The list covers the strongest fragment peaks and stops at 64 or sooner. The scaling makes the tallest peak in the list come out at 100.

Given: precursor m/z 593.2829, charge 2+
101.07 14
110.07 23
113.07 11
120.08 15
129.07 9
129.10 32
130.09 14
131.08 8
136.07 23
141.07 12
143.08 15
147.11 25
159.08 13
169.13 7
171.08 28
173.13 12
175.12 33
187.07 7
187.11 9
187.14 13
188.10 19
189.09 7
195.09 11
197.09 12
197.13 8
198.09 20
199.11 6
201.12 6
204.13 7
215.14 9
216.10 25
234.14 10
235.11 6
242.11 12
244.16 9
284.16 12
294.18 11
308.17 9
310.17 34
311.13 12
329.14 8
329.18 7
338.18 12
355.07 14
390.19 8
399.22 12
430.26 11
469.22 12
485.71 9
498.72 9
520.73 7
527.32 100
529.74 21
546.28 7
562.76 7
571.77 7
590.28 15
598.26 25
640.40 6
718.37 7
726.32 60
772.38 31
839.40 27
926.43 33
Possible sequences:
1. GTTSIQEMYR: 0.99
Modified residues: none | Molecular formula: C49H80N14O18S | Monoisotopic mass: 1184.5496 Da | Precursor error: +1.4 ppm | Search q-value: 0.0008 | Order taken from the database: G1-T2
Assignments: immonium Q 101.07, a2 131.08, immonium Y 136.07, b2-H2O 141.07, b2 159.08, y1 175.12, b3-H2O 242.11, b4-H2O 329.14, SIQ internal 329.18, y2 338.18, y3 469.22, y4 598.26, y5 726.32, y6 839.40, y7 926.43

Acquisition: Enzyme: trypsin. What were the spectra measured on? Q Exactive. Peaks come from MaxQuant's processed lists, in which most multiply charged fragments are given as 1+.